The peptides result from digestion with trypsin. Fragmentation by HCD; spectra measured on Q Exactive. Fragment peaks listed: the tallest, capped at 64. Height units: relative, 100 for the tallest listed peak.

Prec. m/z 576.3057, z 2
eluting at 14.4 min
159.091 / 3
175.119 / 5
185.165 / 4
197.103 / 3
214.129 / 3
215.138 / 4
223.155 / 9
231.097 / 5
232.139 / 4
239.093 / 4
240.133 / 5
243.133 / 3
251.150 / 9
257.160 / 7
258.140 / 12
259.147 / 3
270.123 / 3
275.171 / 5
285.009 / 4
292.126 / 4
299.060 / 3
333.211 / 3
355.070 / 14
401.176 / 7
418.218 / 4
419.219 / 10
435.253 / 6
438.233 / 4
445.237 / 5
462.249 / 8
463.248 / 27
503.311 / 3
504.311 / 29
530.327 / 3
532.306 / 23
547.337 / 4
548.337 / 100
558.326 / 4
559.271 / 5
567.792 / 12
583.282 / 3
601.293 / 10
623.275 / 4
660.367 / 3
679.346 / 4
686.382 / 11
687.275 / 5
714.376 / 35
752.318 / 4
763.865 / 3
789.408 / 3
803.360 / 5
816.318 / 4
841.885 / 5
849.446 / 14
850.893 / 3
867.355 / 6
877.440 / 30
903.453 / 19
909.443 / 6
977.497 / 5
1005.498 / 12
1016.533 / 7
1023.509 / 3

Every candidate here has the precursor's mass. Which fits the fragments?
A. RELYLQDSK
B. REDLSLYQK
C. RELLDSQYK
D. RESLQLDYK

B

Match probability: 0.99
Labelled peaks: 714.38: b6, 877.44: b7, 849.45: a7, 1005.50: b8, 567.79: precursor-NH3++, 686.38: a6, 601.29: b5, 257.16: y2-H2O, 401.18: b3, 977.50: y8-H2O, 275.17: y2, 438.23: y3, 583.28: b5-H2O